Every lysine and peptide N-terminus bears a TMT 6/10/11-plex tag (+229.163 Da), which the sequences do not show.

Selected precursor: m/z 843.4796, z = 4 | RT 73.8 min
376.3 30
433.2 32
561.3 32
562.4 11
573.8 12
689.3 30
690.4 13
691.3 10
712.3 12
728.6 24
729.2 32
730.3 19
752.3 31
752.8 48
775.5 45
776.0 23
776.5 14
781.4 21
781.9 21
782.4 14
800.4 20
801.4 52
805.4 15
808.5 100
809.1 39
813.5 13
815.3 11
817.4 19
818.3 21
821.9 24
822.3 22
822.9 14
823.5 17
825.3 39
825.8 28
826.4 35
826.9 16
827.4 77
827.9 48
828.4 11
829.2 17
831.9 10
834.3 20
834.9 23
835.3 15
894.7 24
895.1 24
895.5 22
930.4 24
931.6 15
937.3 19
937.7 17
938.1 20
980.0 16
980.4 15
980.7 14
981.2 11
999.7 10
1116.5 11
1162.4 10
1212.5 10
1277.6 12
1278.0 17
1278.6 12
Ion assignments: b17^3 at 752.8, y3 at 561.3, y2 at 433.2, y1 at 376.3, y4 at 689.3, y6 at 930.4, y5-NH3 at 800.4, y5 at 817.4, y6 M+1 at 931.6, y4 M+1 at 690.4, b6^2 at 573.8, b20^2 at 1277.6, y3 M+1 at 562.4, y8 at 1116.5
Sequence: KALEVFPEFAAAHSNLASVLQQQGK (firm, 99%)
Modified residues: only the fixed ones
Theoretical neutral mass: 3369.9017 Da
Error: -3.7 ppm
Matched intensity: 21%
Cleavages seen: 8 of 24
Protein's organism: Homo sapiens
Observed mass: 3369.889 Da

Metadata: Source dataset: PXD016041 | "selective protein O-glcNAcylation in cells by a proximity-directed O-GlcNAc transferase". organism=Homo sapiens. The study tests whether fusing a nanobody (against GFP or the EPEA tag) to a truncated O-GlcNAc transferase, OGT(4), directs O-GlcNAc onto selected target proteins in human cells without broadly changing global O-GlcNAc levels. Chemical proteomics and glycoproteomics compare nanobody-OGT(4) with global O-GlcNAc elevation. The digest was prepared with trypsin. Acquired on LTQ Orbitrap with CID. Expect fragment mass errors of up to 0.5 m/z.